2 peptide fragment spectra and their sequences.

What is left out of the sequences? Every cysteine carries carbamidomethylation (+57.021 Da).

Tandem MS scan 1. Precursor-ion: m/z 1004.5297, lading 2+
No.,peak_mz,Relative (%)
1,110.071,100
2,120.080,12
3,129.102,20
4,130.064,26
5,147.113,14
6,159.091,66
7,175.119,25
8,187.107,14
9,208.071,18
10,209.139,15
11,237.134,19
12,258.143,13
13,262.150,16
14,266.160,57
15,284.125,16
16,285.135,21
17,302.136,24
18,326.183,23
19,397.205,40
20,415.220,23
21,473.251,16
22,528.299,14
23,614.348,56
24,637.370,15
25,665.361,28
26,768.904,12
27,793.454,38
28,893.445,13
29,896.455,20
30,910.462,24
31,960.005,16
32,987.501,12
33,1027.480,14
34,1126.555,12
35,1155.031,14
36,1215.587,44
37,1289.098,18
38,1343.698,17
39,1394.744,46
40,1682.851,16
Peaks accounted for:
- y3 +HVA, 326.183
- y4 +F, 473.251
- y11, 1215.587
- y12 +K, 1343.698
- b3 +DVS, 302.136
- b4 +L, 415.220
- b5 +L, 528.299
- b6 +H, 665.361
- b7 +K, 793.454
- b15, 1682.851
- b16(2+) +H, 910.462
- b17(2+) +V, 960.005
- b3-18, 284.125
- b4-18, 397.205
- a2, 187.107
- a6, 637.370
- internal HV-28, 209.139
- internal HV, 237.134
- internal HK, 266.160
- internal FH, 285.135
- imm. H, 110.071
- imm. F, 120.080
Proposed peptides:
#1 DVSLLHKPTTQISDFHVA 99%

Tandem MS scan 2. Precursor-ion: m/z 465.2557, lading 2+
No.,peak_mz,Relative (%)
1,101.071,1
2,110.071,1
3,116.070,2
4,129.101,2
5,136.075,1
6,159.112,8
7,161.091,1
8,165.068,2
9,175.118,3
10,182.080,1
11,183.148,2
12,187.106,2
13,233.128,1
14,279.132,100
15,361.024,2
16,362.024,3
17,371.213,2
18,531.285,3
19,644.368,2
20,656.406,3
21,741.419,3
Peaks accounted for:
- y1 +R, 175.118
- y4 +QID, 531.285
- y5 +L, 644.368
- y6 +P, 741.419
- y6(2+), 371.213
- a2, 161.091
- imm. Q, 101.071
Proposed peptides:
#1 TSPLQIDR 90%

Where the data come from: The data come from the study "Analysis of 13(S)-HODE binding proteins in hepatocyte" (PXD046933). The biological source of the sample is Mus musculus. Sample conditions: material: primary hepatocyte lysate; treatment: biotin control bait; extract: streptavidin pull-down, eluted with 13(S)-HODE. Peptides were produced with trypsin as the protease. Tandem mass spectra were obtained on Q Exactive HF-X.